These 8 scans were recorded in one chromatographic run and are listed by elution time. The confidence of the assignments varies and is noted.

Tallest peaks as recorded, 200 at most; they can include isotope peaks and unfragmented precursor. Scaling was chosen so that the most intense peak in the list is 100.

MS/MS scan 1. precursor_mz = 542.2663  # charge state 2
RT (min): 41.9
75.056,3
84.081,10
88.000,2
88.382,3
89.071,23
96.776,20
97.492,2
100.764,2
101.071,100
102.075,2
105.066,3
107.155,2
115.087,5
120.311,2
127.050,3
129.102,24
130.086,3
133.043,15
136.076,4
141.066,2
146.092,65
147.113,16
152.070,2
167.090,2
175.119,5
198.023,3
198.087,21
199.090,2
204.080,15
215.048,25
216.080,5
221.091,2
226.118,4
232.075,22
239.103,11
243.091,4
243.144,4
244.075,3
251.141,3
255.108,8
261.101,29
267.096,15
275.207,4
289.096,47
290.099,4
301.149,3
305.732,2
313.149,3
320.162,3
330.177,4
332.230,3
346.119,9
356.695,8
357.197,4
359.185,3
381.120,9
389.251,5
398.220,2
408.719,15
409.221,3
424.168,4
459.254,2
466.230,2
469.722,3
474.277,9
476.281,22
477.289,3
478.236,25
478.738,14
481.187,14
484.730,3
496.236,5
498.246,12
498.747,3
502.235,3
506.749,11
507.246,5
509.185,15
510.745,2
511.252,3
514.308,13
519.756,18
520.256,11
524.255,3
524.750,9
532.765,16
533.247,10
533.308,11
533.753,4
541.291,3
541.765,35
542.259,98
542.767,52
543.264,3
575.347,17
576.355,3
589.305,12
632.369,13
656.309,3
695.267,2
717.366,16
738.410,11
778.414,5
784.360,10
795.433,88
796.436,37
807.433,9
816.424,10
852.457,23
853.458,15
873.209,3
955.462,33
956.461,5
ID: [+57.0215]-AC[+57.0215]GYVSNKK
Reliability: fairly high
Explained intensity: 43%
Bond coverage: 8 of 8
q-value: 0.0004
Peak identities: 84.081: imm K-NH3, 101.071: a1, 102.075: a1 isotope, 129.102: y1-H2O, 130.086: y1-NH3, 133.043: imm C(cam), 136.076: imm Y, 147.113: y1, 221.091: int(GY), 243.144: int(NK), 261.101: a2, 275.207: y2, 289.096: b2, 290.099: b2 isotope, 301.149: int(VSN), 320.162: int(GYV), 330.177: int(SNK), 346.119: b3, 381.120: int(C[+57.0215]GY), 389.251: y3, 398.220: y7²⁺, 459.254: y4-NH3, 469.722: y8-NH3²⁺, 476.281: y4, 478.236: y8²⁺, 478.738: y8²⁺ isotope, 481.187: a4, 509.185: b4, 575.347: y5, 576.355: y5 isotope, 738.410: y6, 778.414: y7-NH3, 795.433: y7, 796.436: y7 isotope, 955.462: y8, 956.461: y8 isotope

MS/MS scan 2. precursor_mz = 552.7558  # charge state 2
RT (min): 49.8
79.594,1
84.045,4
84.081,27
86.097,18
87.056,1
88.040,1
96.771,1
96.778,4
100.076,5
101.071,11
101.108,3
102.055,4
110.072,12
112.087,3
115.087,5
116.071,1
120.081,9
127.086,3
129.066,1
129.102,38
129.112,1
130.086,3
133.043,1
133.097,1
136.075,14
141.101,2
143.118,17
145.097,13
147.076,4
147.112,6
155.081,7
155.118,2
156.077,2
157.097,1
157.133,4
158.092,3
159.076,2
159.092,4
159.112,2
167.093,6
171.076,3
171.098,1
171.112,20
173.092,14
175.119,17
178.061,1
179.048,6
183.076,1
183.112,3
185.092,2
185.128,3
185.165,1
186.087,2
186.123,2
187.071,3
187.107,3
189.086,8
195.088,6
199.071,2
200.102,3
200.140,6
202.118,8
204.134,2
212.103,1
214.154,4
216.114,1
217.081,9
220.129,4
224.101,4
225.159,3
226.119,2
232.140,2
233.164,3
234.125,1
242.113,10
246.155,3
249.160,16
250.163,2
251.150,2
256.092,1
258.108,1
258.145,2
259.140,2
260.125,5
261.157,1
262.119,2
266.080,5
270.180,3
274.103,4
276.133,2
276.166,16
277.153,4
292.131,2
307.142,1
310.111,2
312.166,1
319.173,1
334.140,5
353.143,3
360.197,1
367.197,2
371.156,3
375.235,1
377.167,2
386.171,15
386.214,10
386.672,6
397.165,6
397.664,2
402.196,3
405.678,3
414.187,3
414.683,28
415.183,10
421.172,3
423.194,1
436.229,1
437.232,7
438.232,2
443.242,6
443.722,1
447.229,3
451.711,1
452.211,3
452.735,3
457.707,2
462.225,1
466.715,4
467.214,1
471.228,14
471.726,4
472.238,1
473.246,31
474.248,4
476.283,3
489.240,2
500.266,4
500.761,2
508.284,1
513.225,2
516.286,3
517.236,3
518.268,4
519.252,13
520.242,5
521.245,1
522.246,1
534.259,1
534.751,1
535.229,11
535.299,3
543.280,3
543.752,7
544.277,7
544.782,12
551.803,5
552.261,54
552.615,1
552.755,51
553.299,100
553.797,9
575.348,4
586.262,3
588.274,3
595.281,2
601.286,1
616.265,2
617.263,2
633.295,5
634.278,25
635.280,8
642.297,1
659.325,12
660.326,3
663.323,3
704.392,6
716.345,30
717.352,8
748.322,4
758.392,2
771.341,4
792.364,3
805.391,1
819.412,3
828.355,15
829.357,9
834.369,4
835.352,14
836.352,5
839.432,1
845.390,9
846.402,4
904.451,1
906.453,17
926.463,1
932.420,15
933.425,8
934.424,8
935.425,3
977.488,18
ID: YLGHN[+0.9840]GGETR
Reliability: fairly high
Explained intensity: 27%
Bond coverage: 7 of 9
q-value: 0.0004
Peak identities: 84.045: imm E-H2O, 86.097: imm L/I, 102.055: imm E, 110.072: imm H, 112.087: imm R-NH3, 129.112: imm R, 136.075: imm Y, 158.092: y1-NH3, 175.119: y1, 249.160: a2, 250.163: a2 isotope, 259.140: b2-H2O, 260.125: y5²⁺, 276.166: y2, 277.153: b2, 310.111: int(GHN[+0.9840]), 377.167: y7-H2O²⁺, 386.171: y7²⁺, 386.672: y7²⁺ isotope, 405.678: y8-H2O²⁺, 414.683: y8²⁺, 415.183: y8²⁺ isotope, 423.194: int(LGHN[+0.9840]), 443.242: a4, 462.225: y4, 471.228: b4, 519.252: y5, 543.752: p-H2O²⁺, 552.755: p²⁺, 586.262: b5, 616.265: y6-H2O, 617.263: y6-H2O isotope, 634.278: y6, 635.280: y6 isotope, 771.341: y7, 828.355: y8, 829.357: y8 isotope

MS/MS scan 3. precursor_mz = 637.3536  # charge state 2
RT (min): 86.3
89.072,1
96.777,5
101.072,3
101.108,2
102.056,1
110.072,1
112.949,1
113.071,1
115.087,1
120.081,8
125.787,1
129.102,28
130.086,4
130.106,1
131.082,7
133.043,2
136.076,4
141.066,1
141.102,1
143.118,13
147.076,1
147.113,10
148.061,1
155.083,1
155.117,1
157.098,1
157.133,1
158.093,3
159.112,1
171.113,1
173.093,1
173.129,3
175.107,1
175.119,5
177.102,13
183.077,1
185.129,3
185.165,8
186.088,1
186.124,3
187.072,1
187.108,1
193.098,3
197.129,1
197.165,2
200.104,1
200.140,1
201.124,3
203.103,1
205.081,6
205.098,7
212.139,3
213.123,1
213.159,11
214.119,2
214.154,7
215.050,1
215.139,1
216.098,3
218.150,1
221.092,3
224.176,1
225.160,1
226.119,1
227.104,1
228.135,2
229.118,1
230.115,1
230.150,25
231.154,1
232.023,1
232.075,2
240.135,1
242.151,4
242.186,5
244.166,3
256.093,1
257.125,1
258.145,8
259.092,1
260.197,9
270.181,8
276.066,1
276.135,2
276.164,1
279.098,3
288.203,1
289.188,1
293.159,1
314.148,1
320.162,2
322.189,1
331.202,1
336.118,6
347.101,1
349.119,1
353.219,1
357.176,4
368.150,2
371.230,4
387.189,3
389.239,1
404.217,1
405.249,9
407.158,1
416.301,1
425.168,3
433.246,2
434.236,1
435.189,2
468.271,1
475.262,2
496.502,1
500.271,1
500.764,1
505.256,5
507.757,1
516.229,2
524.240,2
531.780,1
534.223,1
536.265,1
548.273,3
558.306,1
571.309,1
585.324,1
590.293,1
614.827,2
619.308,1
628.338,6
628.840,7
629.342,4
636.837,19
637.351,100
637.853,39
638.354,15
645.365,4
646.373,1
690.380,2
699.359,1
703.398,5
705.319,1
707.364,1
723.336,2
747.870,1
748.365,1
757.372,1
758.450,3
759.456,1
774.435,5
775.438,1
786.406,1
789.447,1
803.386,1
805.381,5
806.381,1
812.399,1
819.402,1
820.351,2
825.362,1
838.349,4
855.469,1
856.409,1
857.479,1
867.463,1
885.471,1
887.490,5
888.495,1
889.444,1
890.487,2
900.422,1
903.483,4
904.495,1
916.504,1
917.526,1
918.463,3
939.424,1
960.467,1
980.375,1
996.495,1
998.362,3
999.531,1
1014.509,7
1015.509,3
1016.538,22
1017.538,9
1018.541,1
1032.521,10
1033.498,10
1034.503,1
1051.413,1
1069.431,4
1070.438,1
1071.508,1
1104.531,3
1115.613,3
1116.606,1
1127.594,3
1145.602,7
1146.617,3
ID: KLEEAGASVELK
Reliability: high
Explained intensity: 42%
Bond coverage: 9 of 11
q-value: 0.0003
Peak identities: 101.108: a1, 102.056: imm E, 129.102: y1-H2O, 130.086: y1-NH3, 130.106: y1-H2O isotope, 147.113: y1, 200.104: int(AGA), 216.098: int(GAS), 224.176: b2-H2O, 225.160: b2-NH3, 240.135: int(ASV-H2O), 242.186: b2, 258.145: int(ASV), 260.197: y2, 353.219: b3-H2O, 371.230: b3, 387.189: int(ASVE), 389.239: y3, 434.236: b9-H2O²⁺, 500.271: b4, 507.757: b10²⁺, 571.309: b5, 628.840: p-NH3²⁺, 629.342: p-NH3²⁺ isotope, 637.351: p²⁺, 637.853: p²⁺ isotope, 638.354: p²⁺ 2nd isotope, 703.398: y7, 774.435: y8, 775.438: y8 isotope, 786.406: b8, 867.463: b9-H2O, 885.471: b9, 903.483: y9, 996.495: b10-H2O, 1014.509: b10, 1015.509: b10 isotope, 1032.521: y10, 1127.594: b11, 1145.602: y11

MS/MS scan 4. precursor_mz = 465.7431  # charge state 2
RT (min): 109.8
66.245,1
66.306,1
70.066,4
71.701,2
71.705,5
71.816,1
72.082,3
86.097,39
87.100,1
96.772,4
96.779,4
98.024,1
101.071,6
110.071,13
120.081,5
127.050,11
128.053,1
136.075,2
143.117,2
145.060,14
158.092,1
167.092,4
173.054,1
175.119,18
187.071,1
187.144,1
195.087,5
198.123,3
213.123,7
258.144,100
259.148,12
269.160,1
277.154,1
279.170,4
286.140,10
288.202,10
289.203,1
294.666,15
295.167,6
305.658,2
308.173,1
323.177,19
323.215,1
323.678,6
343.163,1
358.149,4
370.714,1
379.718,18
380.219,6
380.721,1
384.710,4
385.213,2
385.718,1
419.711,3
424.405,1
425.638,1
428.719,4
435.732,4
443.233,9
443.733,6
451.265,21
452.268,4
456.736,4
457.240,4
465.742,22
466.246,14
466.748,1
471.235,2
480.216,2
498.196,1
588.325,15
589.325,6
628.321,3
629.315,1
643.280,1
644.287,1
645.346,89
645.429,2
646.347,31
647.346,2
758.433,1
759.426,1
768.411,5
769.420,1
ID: [+57.0215]-DLGHYLR
Reliability: medium
Other contenders: D[+57.0215]LGHYLR (very low)
Too few site-determining ions to place the modification firmly.
Peak identities (top candidate): 86.097: imm L/I, 87.100: imm L/I isotope, 110.071: imm H, 136.075: imm Y, 145.060: a1, 158.092: y1-NH3, 167.092: int(GH-CO), 173.054: b1, 175.119: y1, 195.087: int(GH), 258.144: a2, 259.148: a2 isotope, 277.154: int(YL), 286.140: b2, 288.202: y2, 289.203: y2 isotope, 294.666: y4²⁺, 295.167: y4²⁺ isotope, 308.173: int(LGH), 323.177: y5²⁺, 323.678: y5²⁺ isotope, 343.163: b3, 358.149: int(GHY), 379.718: y6²⁺, 380.219: y6²⁺ isotope, 380.721: y6²⁺ 2nd isotope, 451.265: y3, 452.268: y3 isotope, 456.736: p-H2O²⁺, 457.240: p-H2O²⁺ isotope, 465.742: p²⁺, 466.246: p²⁺ isotope, 466.748: p²⁺ 2nd isotope, 471.235: int(LGHY), 480.216: b4, 588.325: y4, 589.325: y4 isotope, 628.321: y5-NH3, 643.280: b5, 644.287: b5 isotope, 645.346: y5, 646.347: y5 isotope, 647.346: y5 2nd isotope, 758.433: y6

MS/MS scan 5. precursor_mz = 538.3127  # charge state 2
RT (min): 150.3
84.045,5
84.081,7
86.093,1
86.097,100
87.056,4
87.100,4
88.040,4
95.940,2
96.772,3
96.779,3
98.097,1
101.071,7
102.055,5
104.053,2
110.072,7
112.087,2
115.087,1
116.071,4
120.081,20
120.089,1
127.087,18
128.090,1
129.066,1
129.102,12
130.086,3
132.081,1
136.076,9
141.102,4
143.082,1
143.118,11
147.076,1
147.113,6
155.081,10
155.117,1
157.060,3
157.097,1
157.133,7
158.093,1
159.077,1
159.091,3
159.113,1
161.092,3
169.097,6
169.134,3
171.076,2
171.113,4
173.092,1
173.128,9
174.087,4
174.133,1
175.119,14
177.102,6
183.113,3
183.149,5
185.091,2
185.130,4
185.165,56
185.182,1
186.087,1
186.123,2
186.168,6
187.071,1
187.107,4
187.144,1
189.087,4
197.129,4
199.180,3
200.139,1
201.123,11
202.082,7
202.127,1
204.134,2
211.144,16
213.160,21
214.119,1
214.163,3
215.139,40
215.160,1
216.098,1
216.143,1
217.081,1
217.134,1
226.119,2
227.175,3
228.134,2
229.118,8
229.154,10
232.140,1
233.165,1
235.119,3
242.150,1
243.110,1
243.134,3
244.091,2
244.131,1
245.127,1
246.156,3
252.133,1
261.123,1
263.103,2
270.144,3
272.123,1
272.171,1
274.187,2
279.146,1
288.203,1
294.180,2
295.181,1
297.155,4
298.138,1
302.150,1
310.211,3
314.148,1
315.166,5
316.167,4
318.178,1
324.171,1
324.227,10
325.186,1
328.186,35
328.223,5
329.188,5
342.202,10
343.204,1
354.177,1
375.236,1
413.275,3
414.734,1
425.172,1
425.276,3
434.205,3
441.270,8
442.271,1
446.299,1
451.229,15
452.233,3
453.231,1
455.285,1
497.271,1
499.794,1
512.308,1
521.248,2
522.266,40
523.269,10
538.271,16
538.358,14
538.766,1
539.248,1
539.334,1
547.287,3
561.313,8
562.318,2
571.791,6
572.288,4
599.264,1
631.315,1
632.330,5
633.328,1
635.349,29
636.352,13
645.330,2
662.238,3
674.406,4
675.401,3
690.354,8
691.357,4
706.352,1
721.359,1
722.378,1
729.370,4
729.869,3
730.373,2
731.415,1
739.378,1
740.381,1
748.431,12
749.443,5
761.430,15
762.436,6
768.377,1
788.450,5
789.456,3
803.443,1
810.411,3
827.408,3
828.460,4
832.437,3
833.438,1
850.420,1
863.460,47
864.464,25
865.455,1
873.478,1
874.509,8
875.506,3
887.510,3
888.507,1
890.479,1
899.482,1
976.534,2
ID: VIDLLAP[+15.9949]YR
Reliability: medium
Peak identities: 86.097: imm L/I, 87.100: imm L/I isotope, 88.040: imm D, 112.087: imm R-NH3, 136.076: imm Y, 157.097: int(AP[+15.9949]-CO), 157.133: int(LA-CO), 158.093: y1-NH3, 175.119: y1, 185.091: int(AP[+15.9949]), 185.130: int(LA), 185.165: a2, 199.180: int(LL-CO), 201.123: int(ID-CO), 202.127: int(ID-CO) isotope, 213.160: b2, 214.163: b2 isotope, 227.175: int(LL), 229.118: int(ID), 318.178: y5²⁺, 328.186: b3, 329.188: b3 isotope, 342.202: int(IDL), 343.204: int(IDL) isotope, 413.275: a4, 434.205: y3-NH3, 441.270: b4, 442.271: b4 isotope, 451.229: y3, 452.233: y3 isotope, 455.285: int(IDLL), 522.266: y4, 523.269: y4 isotope, 635.349: y5, 636.352: y5 isotope, 748.431: y6, 863.460: y7, 864.464: y7 isotope

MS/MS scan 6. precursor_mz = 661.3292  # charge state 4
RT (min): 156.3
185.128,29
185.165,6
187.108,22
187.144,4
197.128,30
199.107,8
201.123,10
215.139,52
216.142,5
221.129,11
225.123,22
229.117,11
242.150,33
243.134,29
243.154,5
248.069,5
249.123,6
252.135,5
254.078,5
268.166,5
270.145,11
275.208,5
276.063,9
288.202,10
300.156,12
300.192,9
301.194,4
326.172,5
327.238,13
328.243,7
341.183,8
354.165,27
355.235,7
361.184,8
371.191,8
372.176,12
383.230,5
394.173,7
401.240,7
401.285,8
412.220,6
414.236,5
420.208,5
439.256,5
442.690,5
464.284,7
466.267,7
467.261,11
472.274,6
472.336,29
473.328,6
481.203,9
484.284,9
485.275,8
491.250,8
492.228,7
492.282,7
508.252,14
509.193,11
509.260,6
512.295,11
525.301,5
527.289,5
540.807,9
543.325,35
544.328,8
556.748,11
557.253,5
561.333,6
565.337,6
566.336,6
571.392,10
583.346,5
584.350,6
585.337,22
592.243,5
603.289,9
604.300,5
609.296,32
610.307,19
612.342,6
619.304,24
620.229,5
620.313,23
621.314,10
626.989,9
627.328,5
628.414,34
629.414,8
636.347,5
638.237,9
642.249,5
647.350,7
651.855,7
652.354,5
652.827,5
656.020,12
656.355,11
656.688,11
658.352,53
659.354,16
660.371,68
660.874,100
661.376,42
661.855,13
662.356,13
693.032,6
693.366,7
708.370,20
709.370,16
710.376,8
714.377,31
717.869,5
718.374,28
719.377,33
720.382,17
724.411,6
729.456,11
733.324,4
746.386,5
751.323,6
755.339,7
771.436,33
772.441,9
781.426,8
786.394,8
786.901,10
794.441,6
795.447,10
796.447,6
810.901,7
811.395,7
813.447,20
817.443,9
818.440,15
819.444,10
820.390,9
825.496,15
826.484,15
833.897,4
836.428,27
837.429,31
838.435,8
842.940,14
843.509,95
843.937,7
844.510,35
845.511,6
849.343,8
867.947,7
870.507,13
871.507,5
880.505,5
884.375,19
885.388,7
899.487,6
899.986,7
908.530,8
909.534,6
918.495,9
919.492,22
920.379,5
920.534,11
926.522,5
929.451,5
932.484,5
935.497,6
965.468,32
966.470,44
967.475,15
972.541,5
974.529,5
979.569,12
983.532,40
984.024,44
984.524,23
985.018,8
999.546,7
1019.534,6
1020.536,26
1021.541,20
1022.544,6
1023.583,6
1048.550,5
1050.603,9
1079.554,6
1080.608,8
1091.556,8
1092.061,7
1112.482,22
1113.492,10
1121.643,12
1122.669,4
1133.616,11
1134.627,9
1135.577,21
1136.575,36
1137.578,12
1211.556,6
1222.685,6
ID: IADC[+57.0215]SEPAILHDGYRPELLAGTDK via the M+1 peak
Reliability: low
Peak identities: 185.128: b2, 300.156: b3, 420.208: y4, 491.250: y5, 604.300: b11²⁺, 656.020: y18³⁺, 656.355: y18³⁺ isotope, 656.688: y18³⁺ 2nd isotope, 717.869: y13²⁺, 718.374: y13²⁺ isotope, 786.394: y14²⁺, 786.901: y14²⁺ isotope, 842.940: y15²⁺, 899.487: y16²⁺, 899.986: y16²⁺ isotope, 974.529: y18-H2O²⁺, 983.532: y18²⁺, 1091.556: y20²⁺, 1092.061: y20²⁺ isotope

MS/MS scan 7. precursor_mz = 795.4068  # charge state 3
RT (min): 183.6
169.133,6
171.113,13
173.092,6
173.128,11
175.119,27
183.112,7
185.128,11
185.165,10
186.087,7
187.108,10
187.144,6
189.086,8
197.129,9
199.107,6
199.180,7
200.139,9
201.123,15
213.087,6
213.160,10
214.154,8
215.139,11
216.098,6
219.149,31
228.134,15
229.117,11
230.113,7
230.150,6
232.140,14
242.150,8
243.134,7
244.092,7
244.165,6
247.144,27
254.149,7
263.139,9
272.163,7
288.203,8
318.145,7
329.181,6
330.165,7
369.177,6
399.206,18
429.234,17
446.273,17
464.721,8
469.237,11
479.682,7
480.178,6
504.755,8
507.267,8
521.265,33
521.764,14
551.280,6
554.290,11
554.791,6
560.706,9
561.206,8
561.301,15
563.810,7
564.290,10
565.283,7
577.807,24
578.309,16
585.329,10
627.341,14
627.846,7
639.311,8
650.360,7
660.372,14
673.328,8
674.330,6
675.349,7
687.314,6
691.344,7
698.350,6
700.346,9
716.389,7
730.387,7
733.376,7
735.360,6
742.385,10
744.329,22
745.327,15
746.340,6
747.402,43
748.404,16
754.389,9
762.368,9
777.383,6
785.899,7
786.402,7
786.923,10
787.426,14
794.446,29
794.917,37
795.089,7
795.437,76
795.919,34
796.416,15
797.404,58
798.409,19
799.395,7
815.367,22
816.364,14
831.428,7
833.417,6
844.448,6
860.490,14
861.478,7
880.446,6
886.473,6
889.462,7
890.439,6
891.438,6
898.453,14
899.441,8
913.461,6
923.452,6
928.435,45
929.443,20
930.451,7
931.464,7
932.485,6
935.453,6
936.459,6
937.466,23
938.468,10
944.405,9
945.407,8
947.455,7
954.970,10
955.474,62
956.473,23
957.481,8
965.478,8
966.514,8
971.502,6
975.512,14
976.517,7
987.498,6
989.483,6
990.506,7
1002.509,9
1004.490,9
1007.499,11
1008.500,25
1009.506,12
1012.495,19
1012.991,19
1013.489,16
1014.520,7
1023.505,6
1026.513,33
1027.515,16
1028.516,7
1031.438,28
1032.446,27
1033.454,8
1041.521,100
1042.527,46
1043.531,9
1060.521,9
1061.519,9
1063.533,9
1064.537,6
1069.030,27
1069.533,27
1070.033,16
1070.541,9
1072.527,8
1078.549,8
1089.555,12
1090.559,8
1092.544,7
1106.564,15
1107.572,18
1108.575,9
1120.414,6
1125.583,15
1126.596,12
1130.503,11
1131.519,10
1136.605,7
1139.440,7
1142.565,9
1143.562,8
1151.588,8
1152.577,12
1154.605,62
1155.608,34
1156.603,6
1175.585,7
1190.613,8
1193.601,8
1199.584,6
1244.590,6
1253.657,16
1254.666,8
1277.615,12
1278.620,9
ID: VFLN[+0.9840]GRDGFVSTNDLSVDGLTR via the M+1 peak
Reliability: fairly high
Explained intensity: 24%
Bond coverage: 15 of 21
Peak identities: 175.119: y1, 219.149: a2, 247.144: b2, 254.149: int(GLT-H2O), 272.163: int(GLT), 446.273: y4, 561.301: y5, 639.311: y12²⁺, 660.372: y6, 747.402: y7, 748.404: y7 isotope, 762.368: b14²⁺, 860.490: y8, 954.970: y18²⁺, 955.474: y18²⁺ isotope, 975.512: y9, 976.517: y9 isotope, 989.483: b9-H2O, 1007.499: b9, 1008.500: b9 isotope, 1009.506: b9 2nd isotope, 1012.495: y19²⁺, 1012.991: y19²⁺ isotope, 1013.489: y19²⁺ 2nd isotope, 1060.521: y20-NH3²⁺, 1069.030: y20²⁺, 1069.533: y20²⁺ isotope, 1070.033: y20²⁺ 2nd isotope, 1070.541: y20²⁺ 3rd isotope, 1072.527: y10-NH3, 1089.555: y10, 1090.559: y10 isotope, 1106.564: b10, 1107.572: b10 isotope, 1108.575: b10 2nd isotope, 1142.565: y21²⁺, 1175.585: b11-H2O, 1190.613: y11, 1193.601: b11

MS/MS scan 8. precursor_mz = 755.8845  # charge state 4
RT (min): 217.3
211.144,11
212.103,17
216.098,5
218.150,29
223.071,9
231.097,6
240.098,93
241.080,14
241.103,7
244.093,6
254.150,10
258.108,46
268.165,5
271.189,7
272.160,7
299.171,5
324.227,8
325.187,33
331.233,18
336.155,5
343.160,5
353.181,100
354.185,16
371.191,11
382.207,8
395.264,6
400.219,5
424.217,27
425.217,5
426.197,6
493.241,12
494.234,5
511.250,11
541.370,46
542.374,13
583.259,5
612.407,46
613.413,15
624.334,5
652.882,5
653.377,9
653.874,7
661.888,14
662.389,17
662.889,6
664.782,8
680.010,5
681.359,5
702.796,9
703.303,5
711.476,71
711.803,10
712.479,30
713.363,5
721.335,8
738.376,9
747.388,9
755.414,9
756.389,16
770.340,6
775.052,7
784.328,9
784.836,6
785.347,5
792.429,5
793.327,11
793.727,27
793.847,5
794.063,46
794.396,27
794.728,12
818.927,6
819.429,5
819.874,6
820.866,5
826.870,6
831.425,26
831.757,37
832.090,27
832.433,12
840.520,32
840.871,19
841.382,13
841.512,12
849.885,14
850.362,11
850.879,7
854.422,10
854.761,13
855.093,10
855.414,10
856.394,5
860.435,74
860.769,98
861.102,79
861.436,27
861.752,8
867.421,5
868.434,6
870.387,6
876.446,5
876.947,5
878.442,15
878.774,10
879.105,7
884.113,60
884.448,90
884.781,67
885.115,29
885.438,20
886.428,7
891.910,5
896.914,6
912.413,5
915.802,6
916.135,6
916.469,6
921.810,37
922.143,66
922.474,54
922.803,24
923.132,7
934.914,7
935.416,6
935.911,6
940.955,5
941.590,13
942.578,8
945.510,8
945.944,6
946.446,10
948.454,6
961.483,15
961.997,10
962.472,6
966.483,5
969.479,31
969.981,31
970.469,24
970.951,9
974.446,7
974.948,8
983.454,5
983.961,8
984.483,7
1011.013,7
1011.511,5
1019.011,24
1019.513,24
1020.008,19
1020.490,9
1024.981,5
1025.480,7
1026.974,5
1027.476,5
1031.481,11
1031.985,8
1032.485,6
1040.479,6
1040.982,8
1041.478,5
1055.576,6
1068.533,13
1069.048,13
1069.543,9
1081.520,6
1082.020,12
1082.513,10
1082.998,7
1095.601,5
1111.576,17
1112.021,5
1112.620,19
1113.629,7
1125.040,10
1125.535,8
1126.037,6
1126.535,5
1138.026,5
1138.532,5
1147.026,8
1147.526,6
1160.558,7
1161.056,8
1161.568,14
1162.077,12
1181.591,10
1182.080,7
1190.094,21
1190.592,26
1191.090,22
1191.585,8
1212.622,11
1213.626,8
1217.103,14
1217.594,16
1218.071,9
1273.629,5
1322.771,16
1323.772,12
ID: EQLASLGGEVVGEDYLPLGNTEVAPIIAK and a calcium ion in place of two protons (+37.947 Da), position not fixed by the fragments
Reliability: fairly high
Peak identities: 211.144: int(LP), 216.098: int(NT), 218.150: y2, 231.097: int(TE), 240.098: b2-H2O, 241.080: b2-NH3, 241.103: b2-H2O isotope, 244.093: int(GGE), 254.150: int(LAS-H2O), 258.108: b2, 268.165: int(PLG), 271.189: y5²⁺, 272.160: int(LAS), 324.227: int(LPL), 331.233: y3, 343.160: int(GGEV), 353.181: b3-H2O, 354.185: b3-H2O isotope, 371.191: b3, 382.207: int(PLGN), 395.264: int(APII), 400.219: int(QLAS), 424.217: b4-H2O, 425.217: b4-H2O isotope, 511.250: b5-H2O, 541.370: y5, 542.374: y5 isotope, 612.407: y6, 613.413: y6 isotope, 624.334: b6-H2O, 652.882: y13-H2O²⁺, 653.377: y13-NH3²⁺, 653.874: y13-NH3²⁺ isotope, 661.888: y13²⁺, 662.389: y13²⁺ isotope, 662.889: y13²⁺ 2nd isotope, 681.359: b7-H2O, 711.476: y7, 712.479: y7 isotope, 738.376: b8-H2O, 840.520: y8, 867.421: b9-H2O, 876.446: y16²⁺, 876.947: y16²⁺ isotope, 885.438: b9, 966.483: b10-H2O, 969.479: y18²⁺, 969.981: y18²⁺ isotope, 1019.011: y19²⁺, 1019.513: y19²⁺ isotope, 1020.008: y19²⁺ 2nd isotope, 1095.601: y11-NH3, 1112.620: y11, 1113.629: y11 isotope, 1161.568: y22²⁺, 1162.077: y22²⁺ isotope, 1190.094: y23²⁺, 1190.592: y23²⁺ isotope, 1191.090: y23²⁺ 2nd isotope, 1191.585: y23²⁺ 3rd isotope, 1322.771: y13, 1323.772: y13 isotope

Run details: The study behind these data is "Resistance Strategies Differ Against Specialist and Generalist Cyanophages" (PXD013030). The sample: organism: Synechococcus; treatment: cyanophage infection. The protease here was trypsin. Mass spectrometer: Q Exactive. Fragmentation method: HCD.